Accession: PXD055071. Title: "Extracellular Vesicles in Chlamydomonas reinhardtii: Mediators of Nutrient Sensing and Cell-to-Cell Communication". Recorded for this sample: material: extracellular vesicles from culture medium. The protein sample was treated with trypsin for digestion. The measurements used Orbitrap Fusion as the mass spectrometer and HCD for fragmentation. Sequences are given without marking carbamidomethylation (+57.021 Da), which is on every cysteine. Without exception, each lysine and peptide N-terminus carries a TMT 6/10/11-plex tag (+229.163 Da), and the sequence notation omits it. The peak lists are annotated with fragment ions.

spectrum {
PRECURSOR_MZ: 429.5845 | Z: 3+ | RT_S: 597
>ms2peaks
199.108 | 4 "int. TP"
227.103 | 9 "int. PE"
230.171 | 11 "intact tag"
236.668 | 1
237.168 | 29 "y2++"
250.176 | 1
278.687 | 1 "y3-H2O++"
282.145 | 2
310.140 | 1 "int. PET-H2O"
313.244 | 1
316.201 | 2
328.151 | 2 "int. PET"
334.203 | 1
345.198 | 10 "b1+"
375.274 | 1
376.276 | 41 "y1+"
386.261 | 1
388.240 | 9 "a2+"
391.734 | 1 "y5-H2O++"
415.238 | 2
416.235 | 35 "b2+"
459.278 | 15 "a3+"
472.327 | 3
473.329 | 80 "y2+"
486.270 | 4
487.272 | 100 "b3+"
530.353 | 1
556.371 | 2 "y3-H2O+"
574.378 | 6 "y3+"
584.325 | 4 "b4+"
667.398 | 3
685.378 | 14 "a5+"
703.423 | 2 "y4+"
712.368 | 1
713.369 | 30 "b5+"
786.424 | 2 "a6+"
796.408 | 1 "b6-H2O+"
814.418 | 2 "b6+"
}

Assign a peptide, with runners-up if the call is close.
DAAPETPK [99%]